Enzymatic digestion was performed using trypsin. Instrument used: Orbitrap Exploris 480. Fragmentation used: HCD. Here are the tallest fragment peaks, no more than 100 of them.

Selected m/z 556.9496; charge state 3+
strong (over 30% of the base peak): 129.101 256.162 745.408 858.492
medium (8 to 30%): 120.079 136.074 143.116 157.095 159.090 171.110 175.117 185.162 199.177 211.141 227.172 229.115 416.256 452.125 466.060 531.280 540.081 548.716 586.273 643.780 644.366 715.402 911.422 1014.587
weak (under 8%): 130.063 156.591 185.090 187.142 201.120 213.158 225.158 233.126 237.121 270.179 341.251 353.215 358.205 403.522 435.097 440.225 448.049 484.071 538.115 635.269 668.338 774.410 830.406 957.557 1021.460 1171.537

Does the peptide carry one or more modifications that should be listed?
Modifications to report: none.

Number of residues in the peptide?
Residues: 14.

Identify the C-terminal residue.
Arginine [R].

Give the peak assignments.
175.12 = y1, 440.23 = y3, 668.34 = y5, 911.42 = y7, 1171.54 = y9, 586.27 = y9++, 643.78 = y10++, 171.11 = b2, 270.18 = b3, 635.27 = y10-NH3++, 143.12 = a2, 136.07 = imm(Y)

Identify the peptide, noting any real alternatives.
GLVIDPYNELDHQR
Reliability: very high
Not ruled out: none
Likely also present: VGVITIDQLR/2 at m/z 557.33, with 157.10 = b2, 256.16 = b3, 416.26 = y3, 531.28 = y4, 644.37 = y5, 745.41 = y6, 858.49 = y7, 957.56 = y8, 1014.59 = y9